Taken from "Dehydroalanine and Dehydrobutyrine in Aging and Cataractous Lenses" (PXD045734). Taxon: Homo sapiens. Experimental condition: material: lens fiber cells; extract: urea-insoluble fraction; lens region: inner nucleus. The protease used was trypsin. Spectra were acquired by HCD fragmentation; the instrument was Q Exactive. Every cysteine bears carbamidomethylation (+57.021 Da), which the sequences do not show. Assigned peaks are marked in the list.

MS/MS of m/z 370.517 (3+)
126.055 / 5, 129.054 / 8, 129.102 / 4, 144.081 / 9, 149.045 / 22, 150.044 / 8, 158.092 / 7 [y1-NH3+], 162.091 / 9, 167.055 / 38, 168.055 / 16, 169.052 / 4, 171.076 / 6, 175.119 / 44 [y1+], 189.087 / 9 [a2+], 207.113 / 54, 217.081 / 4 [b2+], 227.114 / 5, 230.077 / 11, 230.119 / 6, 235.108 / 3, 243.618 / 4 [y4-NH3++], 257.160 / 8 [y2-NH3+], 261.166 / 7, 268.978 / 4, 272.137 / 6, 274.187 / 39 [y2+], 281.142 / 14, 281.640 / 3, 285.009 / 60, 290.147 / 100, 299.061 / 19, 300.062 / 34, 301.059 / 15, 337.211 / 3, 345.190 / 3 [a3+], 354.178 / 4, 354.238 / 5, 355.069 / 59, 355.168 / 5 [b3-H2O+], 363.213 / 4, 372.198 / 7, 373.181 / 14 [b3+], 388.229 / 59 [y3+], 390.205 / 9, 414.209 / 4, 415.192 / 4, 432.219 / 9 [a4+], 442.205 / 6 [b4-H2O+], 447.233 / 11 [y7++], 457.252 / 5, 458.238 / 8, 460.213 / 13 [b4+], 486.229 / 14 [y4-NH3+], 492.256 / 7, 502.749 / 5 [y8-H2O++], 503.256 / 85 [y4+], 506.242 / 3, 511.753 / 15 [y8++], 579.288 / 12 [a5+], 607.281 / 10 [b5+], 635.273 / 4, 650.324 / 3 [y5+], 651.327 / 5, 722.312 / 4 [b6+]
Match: SERSFDNVR
Reliability: 99%
Competing matches: none close
PTMs: none; Molecular formula: C45H72N16O17; Calculated mass: 1108.5261 Da; Cleavages seen: 8 of 8; Taxon: Homo sapiens; Termini: one end was not made by the enzyme; Order not fixed by the main ion series: none